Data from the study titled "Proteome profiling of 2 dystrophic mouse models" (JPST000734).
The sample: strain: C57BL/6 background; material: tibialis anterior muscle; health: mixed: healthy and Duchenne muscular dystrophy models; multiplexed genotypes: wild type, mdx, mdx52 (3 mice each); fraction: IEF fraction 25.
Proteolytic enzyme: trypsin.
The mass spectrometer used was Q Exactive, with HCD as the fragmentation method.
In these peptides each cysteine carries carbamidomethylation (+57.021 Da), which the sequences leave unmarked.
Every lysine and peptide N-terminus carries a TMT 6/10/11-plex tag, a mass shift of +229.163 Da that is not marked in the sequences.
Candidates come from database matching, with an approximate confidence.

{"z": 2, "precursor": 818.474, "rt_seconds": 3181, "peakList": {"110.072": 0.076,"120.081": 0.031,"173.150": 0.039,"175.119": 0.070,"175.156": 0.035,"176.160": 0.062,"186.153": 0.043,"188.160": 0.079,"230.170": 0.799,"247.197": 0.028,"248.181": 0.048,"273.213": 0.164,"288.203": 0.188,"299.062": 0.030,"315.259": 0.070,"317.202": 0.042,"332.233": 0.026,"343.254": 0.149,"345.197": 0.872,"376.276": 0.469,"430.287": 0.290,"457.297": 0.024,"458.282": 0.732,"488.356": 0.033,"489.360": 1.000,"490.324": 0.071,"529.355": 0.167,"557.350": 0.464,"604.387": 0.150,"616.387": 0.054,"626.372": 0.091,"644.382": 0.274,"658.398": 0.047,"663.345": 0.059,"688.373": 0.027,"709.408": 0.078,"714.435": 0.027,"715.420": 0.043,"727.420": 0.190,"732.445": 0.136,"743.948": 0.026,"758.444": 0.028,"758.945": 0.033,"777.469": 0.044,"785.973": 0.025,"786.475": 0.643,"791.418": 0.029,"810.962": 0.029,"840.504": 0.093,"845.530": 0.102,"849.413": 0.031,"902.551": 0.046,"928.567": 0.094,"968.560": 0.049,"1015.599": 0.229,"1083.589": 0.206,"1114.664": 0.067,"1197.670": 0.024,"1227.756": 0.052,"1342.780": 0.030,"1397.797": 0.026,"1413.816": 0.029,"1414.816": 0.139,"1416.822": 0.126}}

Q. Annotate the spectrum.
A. y1 376.28 | y2 489.36 | y3 604.39 | y4 732.45 | y5 845.53 | b1 345.20 | b2 458.28 | b3 557.35 | b4 644.38 | b5 791.42 | y4-18 714.44 | y4-17 715.42 | y6-64 928.57 | y7-64 1015.60 | y8-64 1114.66 | y9-64 1227.76 | b4-18 626.37 | b5-64 727.42 | b6-64 840.50 | b7-64 968.56 | b8-64 1083.59 | a1 317.20 | a2 430.29 | a3 529.36 | a4 616.39 | p-64^2 786.48 | cleaved tag 230.17

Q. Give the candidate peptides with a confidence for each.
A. DLVSM[Oxidation]IQDLK
Confidence: 0.99
Runners-up: none close